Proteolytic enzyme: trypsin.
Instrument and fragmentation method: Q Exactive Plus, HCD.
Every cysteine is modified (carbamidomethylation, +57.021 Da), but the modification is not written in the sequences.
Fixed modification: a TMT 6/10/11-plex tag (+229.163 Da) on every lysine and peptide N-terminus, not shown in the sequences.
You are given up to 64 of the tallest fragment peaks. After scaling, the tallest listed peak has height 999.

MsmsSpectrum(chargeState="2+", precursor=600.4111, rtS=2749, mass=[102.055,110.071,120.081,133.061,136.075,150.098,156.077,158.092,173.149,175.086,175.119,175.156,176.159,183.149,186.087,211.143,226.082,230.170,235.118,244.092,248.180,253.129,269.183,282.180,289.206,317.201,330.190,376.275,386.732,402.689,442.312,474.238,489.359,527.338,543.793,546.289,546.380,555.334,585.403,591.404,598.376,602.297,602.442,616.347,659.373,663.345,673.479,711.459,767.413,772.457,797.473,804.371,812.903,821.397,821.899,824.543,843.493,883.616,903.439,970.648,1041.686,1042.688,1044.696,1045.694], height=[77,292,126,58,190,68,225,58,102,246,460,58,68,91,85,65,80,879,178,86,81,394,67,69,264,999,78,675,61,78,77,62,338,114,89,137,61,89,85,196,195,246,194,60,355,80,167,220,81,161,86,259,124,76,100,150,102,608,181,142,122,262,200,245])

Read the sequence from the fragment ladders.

Neutral precursor mass: 1198.808 Da, from m/z 600.4111 at charge 2+.

Reading the y ions from the C-terminus, with water plus a proton (19.018) as the start:
y1 376.275: +357.257 = K(+229.16)
y2 489.359: +113.084 = L/I
y3 602.442: +113.083 = L/I
y4 673.479: +71.037 = A
y6 883.616: +210.137 = a gap that fits L/I + P (order open)
From the last y ion up to MH+: 316.20 = S with the terminal +229.16

Starting from a proton (1.007), the b series reads from the N-terminus:
b1 317.201: +316.194 = S with the terminal +229.16
b3 527.338: +210.137 = a gap that fits L/I + P (order open)
b4 598.376: +71.038 = A
b5 711.459: +113.083 = L/I
b6 824.543: +113.084 = L/I
MH+ less water exceeds the last b ion by 357.26, corresponding to K(+229.16)

Result: S{210.137}ALLK, incomplete where a mass is shown. L is written for L/I.

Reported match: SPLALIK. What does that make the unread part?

210.137 Da is PL, whose residues add up to 210.137.
Its calculated mass is 1198.805 Da, and the precursor gives 1198.808.

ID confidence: fairly confident
Peak identities: 317.20: b1; 230.17: cleaved tag; 376.28: y1; 883.62: y6; 489.36: y2; 289.21: a1; 711.46: b5; 591.40: parent-H2O++; 598.38: b4; 602.44: y3; 673.48: y4; 824.54: b6; 527.34: b3; 442.31: y6++; 282.18: PLA internal